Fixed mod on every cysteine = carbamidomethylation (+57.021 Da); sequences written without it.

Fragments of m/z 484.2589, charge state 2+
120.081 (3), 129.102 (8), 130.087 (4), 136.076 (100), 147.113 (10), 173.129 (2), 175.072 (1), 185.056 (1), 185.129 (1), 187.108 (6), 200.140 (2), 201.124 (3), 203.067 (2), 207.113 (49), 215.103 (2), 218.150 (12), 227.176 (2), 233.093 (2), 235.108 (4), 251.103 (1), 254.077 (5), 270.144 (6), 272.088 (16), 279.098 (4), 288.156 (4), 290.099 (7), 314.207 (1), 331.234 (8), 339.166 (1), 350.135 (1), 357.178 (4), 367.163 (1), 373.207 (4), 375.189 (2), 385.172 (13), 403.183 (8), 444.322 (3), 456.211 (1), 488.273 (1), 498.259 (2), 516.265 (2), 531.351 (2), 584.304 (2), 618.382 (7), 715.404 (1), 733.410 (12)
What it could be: {"AYDSSLLAK": "99%"}
Formula: C43H70N10O15
Mass error: +1.1 ppm
Explained intensity: 84%
Backbone bonds with an ion: 7 of 8
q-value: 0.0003
Protein match: Pyruvate ferredoxin/flavodoxin oxidoreductase family protein (TDE_0665, Q73PY0)
Protein positions: 716-724
Taxon: Treponema denticola
Ions assigned:
129.102: y1-H2O
130.087: y1-NH3
136.076: immonium Y
147.113: y1
175.072: SS internal
185.056: DS-H2O internal
185.129: LA internal
200.140: y2-H2O
201.124: y2-NH3
203.067: DS internal
207.113: a2
218.150: y2
227.176: LL internal
235.108: b2
251.103: YD-CO internal
270.144: SSL-H2O internal
272.088: DSS-H2O internal
279.098: YD internal
288.156: SSL internal
290.099: DSS internal
314.207: y3-NH3
331.234: y3
350.135: b3
403.183: DSSL internal
444.322: y4
531.351: y5
618.382: y6
715.404: y7-H2O
733.410: y7

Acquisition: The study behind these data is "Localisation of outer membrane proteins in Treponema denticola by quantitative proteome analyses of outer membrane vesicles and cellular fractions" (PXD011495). Biological source: Treponema denticola ATCC 35405. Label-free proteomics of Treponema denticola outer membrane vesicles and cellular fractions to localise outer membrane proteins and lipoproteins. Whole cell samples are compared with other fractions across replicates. Recorded for this sample: strain: ATCC 35405. Protease used: trypsin. Data were collected with HCD fragmentation on Q Exactive.